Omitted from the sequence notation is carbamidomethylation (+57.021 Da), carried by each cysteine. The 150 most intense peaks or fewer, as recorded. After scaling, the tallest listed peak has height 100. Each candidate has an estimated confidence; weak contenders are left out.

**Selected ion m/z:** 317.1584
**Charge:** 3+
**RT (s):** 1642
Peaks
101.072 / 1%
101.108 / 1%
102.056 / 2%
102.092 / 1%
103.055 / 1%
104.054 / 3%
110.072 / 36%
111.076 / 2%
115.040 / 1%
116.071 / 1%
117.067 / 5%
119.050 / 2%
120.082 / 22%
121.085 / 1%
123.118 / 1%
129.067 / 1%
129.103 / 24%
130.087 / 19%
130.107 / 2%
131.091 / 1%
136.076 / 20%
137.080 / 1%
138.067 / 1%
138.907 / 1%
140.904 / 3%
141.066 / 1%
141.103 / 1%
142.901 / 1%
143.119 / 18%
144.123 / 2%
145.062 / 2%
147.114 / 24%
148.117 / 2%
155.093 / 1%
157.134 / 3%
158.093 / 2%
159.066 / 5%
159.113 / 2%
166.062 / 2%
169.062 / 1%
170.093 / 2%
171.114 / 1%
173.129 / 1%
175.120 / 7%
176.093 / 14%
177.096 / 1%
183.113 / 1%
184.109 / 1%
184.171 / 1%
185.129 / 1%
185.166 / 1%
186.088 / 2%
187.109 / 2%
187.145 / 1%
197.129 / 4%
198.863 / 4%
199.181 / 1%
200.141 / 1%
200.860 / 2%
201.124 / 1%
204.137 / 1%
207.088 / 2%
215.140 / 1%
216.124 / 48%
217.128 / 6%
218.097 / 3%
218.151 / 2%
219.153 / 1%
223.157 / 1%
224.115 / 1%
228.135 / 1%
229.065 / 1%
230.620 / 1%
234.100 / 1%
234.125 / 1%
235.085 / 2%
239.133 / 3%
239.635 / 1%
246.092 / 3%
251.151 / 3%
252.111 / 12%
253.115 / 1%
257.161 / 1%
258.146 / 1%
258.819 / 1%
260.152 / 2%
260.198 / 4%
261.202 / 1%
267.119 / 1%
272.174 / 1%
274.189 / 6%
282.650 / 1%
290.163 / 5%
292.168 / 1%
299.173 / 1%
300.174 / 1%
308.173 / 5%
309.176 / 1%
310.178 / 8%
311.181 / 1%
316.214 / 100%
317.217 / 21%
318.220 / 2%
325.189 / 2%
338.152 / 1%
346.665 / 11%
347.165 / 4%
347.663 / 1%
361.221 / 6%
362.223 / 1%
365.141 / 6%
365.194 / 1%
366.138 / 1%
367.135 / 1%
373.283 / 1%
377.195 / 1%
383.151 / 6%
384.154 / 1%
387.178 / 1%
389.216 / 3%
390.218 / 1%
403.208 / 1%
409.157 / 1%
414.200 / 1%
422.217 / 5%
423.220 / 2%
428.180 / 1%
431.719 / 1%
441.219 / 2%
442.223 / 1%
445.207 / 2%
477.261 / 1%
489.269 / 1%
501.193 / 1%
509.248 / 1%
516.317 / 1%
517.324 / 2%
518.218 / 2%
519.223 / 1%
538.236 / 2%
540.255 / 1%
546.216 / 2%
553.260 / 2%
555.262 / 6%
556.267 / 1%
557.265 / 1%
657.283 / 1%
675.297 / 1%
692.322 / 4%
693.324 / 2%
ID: SGIHNMYK
Confidence: near certain, 99%
Modifications: none
Mass error: +4.9 ppm
Intensity explained: 35%
Bonds covered: 7 of 7
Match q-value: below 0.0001
Protein: Large ribosomal subunit protein eL20 (RPL20B, A0A1D8PLC9)
Position in protein: 85-92
Protein's organism: Candida albicans
Observed mass: 948.453 Da
Residues whose order the peaks leave open: none
Matched peaks: 101.108 [imm(K)]; 104.054 [imm(M)]; 110.072 [imm(H)]; 111.076 [imm(H) M+1]; 117.067 [a2]; 129.103 [y1-H2O]; 130.087 [y1-NH3]; 130.107 [y1-H2O M+1]; 131.091 [y1-NH3 M+1]; 136.076 [imm(Y)]; 137.080 [imm(Y) M+1]; 145.062 [b2]; 147.114 [y1]; 148.117 [y1 M+1]; 258.146 [b3]; 292.168 [y2-H2O]; 308.173 [int. GIH]; 309.176 [int. GIH M+1]; 310.178 [y2]; 311.181 [y2 M+1]; 338.152 [y5-NH3^2]; 346.665 [y5^2]; 347.165 [y5^2 M+1]; 347.663 [y5^2 M+2]; 365.194 [int. IHN]; 377.195 [b4-H2O]; 383.151 [int. HNM]; 384.154 [int. HNM M+1]; 403.208 [y6^2]; 409.157 [int. NMY]; 422.217 [int. GIHN]; 423.220 [int. GIHN M+1]; 431.719 [y7^2]; 441.219 [y3]; 442.223 [y3 M+1]; 509.248 [b5]; 538.236 [y4-NH3]; 546.216 [int. HNMY]; 555.262 [y4]; 556.267 [y4 M+1]; 557.265 [y4 M+2]; 675.297 [y5-NH3]; 692.322 [y5]; 693.324 [y5 M+1]

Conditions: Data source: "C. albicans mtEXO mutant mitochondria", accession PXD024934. This one is from Candida albicans. Sample details: material: isolated mitochondria; extract: FASP trypsin digest. The sample was digested using trypsin. Setup: LTQ Orbitrap Elite, HCD.